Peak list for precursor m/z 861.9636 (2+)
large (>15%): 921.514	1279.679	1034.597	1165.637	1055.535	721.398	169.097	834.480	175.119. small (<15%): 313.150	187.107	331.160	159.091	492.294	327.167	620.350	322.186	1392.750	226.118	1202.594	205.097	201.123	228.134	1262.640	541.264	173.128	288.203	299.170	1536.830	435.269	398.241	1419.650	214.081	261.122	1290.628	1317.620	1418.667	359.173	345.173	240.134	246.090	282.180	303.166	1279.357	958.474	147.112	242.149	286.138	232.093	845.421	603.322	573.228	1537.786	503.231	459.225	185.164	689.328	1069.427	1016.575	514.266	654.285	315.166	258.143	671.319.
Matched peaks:
  175.119 y1
  322.186 y2
  435.269 y3
  492.294 y4
  620.350 y5
  721.398 y6
  834.480 y7
  921.514 y8
  1034.597 y9
  1165.637 y10
  1279.679 y11
  1536.830 y14
  187.107 b2
  331.160 b4
  689.328 b7
  603.322 y5-NH3
  169.097 b2-H2O
  226.118 b3-H2O
  313.150 b4-H2O
  541.264 b6-NH3
  671.319 b7-H2O
  303.166 a4
  173.128 int. SI-CO
  201.123 int. SI
  214.081 int. SGS-H2O
  228.134 int. IN
  232.093 int. SGS
  240.134 int. GSI-H2O
  246.090 int. NM
  258.143 int. GSI
  299.170 int. QGL
  315.166 int. SIN
  345.173 int. SGSI
  359.173 int. INM
Assignment: VSGSINMLSLTQGLFR, probability 99%
PTMs: none
Calculated mass: 1721.9134 Da
Error: -0.5 ppm
Matched intensity: 77%
Bonds covered: 13 of 15
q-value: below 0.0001
From protein: Small ribosomal subunit protein uS5m (MRPS5, P82675)
Position in protein: 336-351
Taxon: Homo sapiens
Neutral mass: 1721.913 Da

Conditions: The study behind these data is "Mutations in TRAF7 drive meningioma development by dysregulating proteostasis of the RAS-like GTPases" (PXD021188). organism=Homo sapiens. Experimental condition: material: primary meningeal cells; extract: tryptic digest, total proteome. Enzyme: trypsin. Mass spectrometer used: Q Exactive HF.